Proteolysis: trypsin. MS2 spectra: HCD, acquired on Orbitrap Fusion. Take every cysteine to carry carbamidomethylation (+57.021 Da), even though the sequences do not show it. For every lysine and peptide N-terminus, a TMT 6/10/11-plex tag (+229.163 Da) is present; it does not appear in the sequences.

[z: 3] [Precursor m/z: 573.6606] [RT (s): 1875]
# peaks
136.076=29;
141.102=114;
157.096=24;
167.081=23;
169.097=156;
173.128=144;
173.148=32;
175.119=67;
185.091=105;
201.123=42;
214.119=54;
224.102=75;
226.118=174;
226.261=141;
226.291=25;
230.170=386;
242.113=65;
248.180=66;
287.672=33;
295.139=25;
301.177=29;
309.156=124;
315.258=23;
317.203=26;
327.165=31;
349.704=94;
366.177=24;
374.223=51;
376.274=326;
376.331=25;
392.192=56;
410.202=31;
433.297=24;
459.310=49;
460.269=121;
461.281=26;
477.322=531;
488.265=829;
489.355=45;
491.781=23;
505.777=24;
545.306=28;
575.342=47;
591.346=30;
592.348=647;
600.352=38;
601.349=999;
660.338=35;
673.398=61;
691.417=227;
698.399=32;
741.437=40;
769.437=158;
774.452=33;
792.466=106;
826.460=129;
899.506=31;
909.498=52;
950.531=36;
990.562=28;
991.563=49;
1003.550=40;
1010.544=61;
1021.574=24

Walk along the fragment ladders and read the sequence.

Neutral precursor mass: 1717.960 Da, from m/z 573.6606 at charge 3+.

y ladder as read from the C-terminus, with water plus a proton (19.018) as the base:
y1 376.274: +357.256 = K(+229.16)
y2 477.322: +101.048 = T
y3 592.348: +115.026 = D
y4 691.417: +99.069 = V
y5 792.466: +101.049 = T
y7 950.531: +158.065 = tentatively A + S, or G + T, order unknown
y8 1021.574: +71.043 = A
MH+ - last y ion: 697.39 = an unassigned stretch

b series read N-terminus first; origin at a proton (1.007):
b1 317.203: +316.196 = S with the terminal +229.16
b2 374.223: +57.020 = G
b3 488.265: +114.042 = N
b4 601.349: +113.084 = L/I
b5 698.399: +97.050 = P
b6 769.437: +71.038 = A
b7 826.460: +57.023 = G

Across the two ladders, b 826.460 to the complement of y 792.466: 101.05 = T

The matching peptide is SGNIPAGTTVDTK; 1717.962 Da is its calculated mass. The mass differences alone cannot distinguish L from I.

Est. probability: 0.99
Ion assignments: {"y1": 376.274, "y2": 477.322, "y3": 592.348, "y4": 691.417, "y5": 792.466, "y7": 950.531, "y8": 1021.574, "b1": 317.203, "b2": 374.223, "b3": 488.265, "b4": 601.349, "b5": 698.399, "b6": 769.437, "b7": 826.460, "y2-H2O": 459.310, "y3-H2O²⁺": 287.672, "y5-H2O": 774.452, "y8-H2O": 1003.550, "b8-H2O": 909.498, "b9-H2O": 1010.544, "a3": 460.269, "int. PA-CO": 141.102, "int. PA": 169.097, "int. TV-CO": 173.128, "int. TV": 201.123, "int. PAG": 226.118, "int. PAGT": 327.165, "whole tag": 230.170}